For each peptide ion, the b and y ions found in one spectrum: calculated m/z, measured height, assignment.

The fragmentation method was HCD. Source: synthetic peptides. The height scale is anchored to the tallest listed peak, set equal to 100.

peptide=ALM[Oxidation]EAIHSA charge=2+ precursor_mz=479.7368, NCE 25
	177.087,8.0 "y2"
	185.128,47.0 "b2"
	314.146,29.0 "y3"
	332.164,18.0 "b3"
	387.676,100.0 "y7(2+)"
	391.697,5.0 "b7(2+)"
	427.230,15.0 "y4"
	435.213,9.0 "b8(2+)"
	444.218,48.0 "y8(2+)"
	461.206,8.0 "b4"
	498.267,22.0 "y5"
	532.244,7.0 "b5"
	627.310,49.0 "y6"
	645.328,3.0 "b6"
	774.345,89.0 "y7"
	782.387,3.0 "b7"
	887.429,1.0 "y8"

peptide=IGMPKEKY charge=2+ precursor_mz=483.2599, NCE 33
	171.113,25.0 "b2"
	182.081,28.0 "y1"
	302.153,2.0 "b3"
	310.176,14.0 "y2"
	332.687,22.0 "y5(2+)"
	398.207,10.0 "y6(2+)"
	426.718,21.0 "y7(2+)"
	439.219,14.0 "y3"
	567.314,10.0 "y4"
	656.344,4.0 "b6"
	664.366,100.0 "y5"
	784.439,3.0 "b7"
	795.407,9.0 "y6"
	852.428,42.0 "y7"

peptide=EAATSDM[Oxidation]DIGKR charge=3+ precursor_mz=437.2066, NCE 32
	175.119,40.0 "y1"
	180.621,2.0 "y3(2+)"
	201.087,13.0 "b2"
	237.163,10.0 "y4(2+)"
	272.124,1.0 "b3"
	294.677,4.0 "y5(2+)"
	303.214,8.0 "y2"
	360.235,99.0 "y3"
	368.195,40.0 "y6(2+)"
	425.708,43.0 "y7(2+)"
	469.224,100.0 "y8(2+)"
	473.319,68.0 "y4"
	519.748,44.0 "y9(2+)"
	555.266,9.0 "y10(2+)"
	588.346,57.0 "y5"
	735.382,18.0 "y6"
	850.409,16.0 "y7"
	937.441,14.0 "y8"

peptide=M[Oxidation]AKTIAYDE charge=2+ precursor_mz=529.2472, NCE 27
	148.060,56.0 "y1"
	219.080,5.0 "b2"
	263.087,100.0 "y2"
	316.675,3.0 "b6(2+)"
	347.175,4.0 "b3"
	398.207,3.0 "b7(2+)"
	426.151,14.0 "y3"
	448.222,4.0 "b4"
	455.721,24.0 "b8(2+)"
	497.188,2.0 "y4"
	561.307,20.0 "b5"
	632.344,68.0 "b6"
	795.407,48.0 "b7"
	839.415,5.0 "y7"
	910.434,44.0 "b8"

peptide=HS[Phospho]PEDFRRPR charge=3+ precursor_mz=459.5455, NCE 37
	175.119,12.0 "y1"
	272.172,20.0 "y2"
	292.691,2.0 "y4(2+)"
	305.065,27.0 "b2"
	366.225,100.0 "y5(2+)"
	423.738,6.0 "y6(2+)"
	428.273,5.0 "y3"
	536.786,24.0 "y8(2+)"
	646.187,9.0 "b5"

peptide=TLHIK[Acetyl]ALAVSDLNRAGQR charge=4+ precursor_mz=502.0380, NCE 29
	175.119,4.0 "y1"
	318.197,5.0 "b5(2+)"
	351.194,2.0 "y6(2+)"
	352.198,7.0 "b3"
	353.716,10.0 "b6(2+)"
	360.199,1.0 "y3"
	372.535,2.0 "y10(3+)"
	407.736,19.0 "y7(2+)"
	410.258,5.0 "b7(2+)"
	431.236,2.0 "y4"
	445.777,3.0 "b8(2+)"
	465.249,13.0 "y8(2+)"
	508.765,100.0 "y9(2+)"
	558.299,78.0 "y10(2+)"
	593.818,92.0 "y11(2+)"
	597.671,3.0 "y16(3+)"
	635.388,12.0 "b5"
	650.360,13.0 "y12(2+)"
	685.879,8.0 "y13(2+)"
	706.425,35.0 "b6"
	819.509,13.0 "b7"
	890.546,12.0 "b8"

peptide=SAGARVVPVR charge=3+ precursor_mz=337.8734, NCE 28
	159.076,8.0 "b2"
	175.119,13.0 "y1"
	186.124,1.0 "y3(2+)"
	371.240,15.0 "y3"
	398.761,2.0 "y7(2+)"
	427.272,100.0 "y8(2+)"
	443.236,2.0 "b5"
	462.791,37.0 "y9(2+)"
	470.309,4.0 "y4"
	542.305,2.0 "b6"
	569.377,5.0 "y5"

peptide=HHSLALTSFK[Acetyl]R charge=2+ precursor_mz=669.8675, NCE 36
	175.119,42.0 "y1"
	275.125,61.0 "b2"
	492.293,2.0 "y3"
	579.325,3.0 "y4"
	601.338,4.0 "y10(2+)"
	680.373,12.0 "y5"
	793.457,13.0 "y6"
	864.494,27.0 "y7"
	977.578,32.0 "y8"
	1064.610,100.0 "y9"
	1201.669,14.0 "y10"

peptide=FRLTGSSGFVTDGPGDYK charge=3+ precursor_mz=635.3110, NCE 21
	147.113,2.0 "y1"
	290.142,2.0 "y5(2+)"
	304.177,2.0 "b2"
	310.176,12.0 "y2"
	403.711,5.0 "b8(2+)"
	425.203,2.0 "y3"
	426.690,24.0 "y8(2+)"
	476.225,21.0 "y9(2+)"
	477.246,36.0 "b9(2+)"
	526.780,49.0 "b10(2+)"
	549.759,6.0 "y10(2+)"
	577.304,27.0 "b11(2+)"
	579.277,14.0 "y5"
	634.817,37.0 "b12(2+)"
	636.299,37.0 "y6"
	662.362,3.0 "b6"
	663.328,10.0 "b13(2+)"
	740.365,2.0 "b15(2+)"
	749.394,4.0 "b7"
	751.326,38.0 "y7"
	797.878,8.0 "b16(2+)"
	806.416,22.0 "b8"
	852.373,100.0 "y8"
	879.410,3.0 "b17(2+)"
	951.442,23.0 "y9"
	953.484,57.0 "b9"
	1052.552,19.0 "b10"
	1098.510,2.0 "y10"

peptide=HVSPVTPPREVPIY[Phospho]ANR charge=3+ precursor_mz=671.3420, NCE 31
	175.119,5.0 "y1"
	237.135,37.0 "b2"
	324.167,5.0 "b3"
	600.330,3.0 "b11(2+)"
	696.345,12.0 "y11(2+)"
	746.869,6.0 "y12(2+)"
	796.403,6.0 "y13(2+)"
	813.365,9.0 "y6"
	844.930,31.0 "y14(2+)"
	888.446,100.0 "y15(2+)"
	912.434,2.0 "y7"
	937.980,20.0 "y16(2+)"

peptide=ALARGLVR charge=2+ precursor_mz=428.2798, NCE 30
	175.119,100.0 "y1"
	185.128,44.2 "b2"
	256.166,5.2 "b3"
	274.187,3.9 "y2"
	300.701,2.6 "y5(2+)"
	336.219,11.7 "y6(2+)"
	387.271,3.9 "y3"
	392.761,7.8 "y7(2+)"
	412.267,11.7 "b4"
	444.293,45.5 "y4"
	469.288,3.9 "b5"
	582.372,39.0 "b6"
	600.394,2.6 "y5"
	671.431,2.6 "y6"
	681.441,66.2 "b7"

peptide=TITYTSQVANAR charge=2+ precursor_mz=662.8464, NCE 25
	175.119,5.0 "y1"
	215.139,72.0 "b2"
	246.156,7.0 "y2"
	316.187,39.0 "b3"
	360.199,17.0 "y3"
	423.725,5.0 "y8(2+)"
	431.236,37.0 "y4"
	479.250,5.0 "b4"
	505.257,5.0 "y9(2+)"
	530.305,27.0 "y5"
	555.781,32.0 "y10(2+)"
	580.298,7.0 "b5"
	612.323,2.0 "y11(2+)"
	658.363,23.0 "y6"
	667.330,1.0 "b6"
	745.395,59.0 "y7"
	795.388,3.0 "b7"
	846.443,84.0 "y8"
	894.457,4.0 "b8"
	965.494,1.0 "b9"
	1009.506,43.0 "y9"
	1110.554,100.0 "y10"

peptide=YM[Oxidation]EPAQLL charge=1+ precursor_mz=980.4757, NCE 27
	132.102,3.0 "y1"
	311.106,19.0 "b2"
	373.245,9.0 "y3"
	440.149,36.0 "b3"
	537.201,6.0 "b4"
	541.334,100.0 "y5"
	608.238,19.0 "b5"
	670.377,16.0 "y6"
	736.297,45.0 "b6"
	817.412,3.0 "y7"
	849.381,46.0 "b7"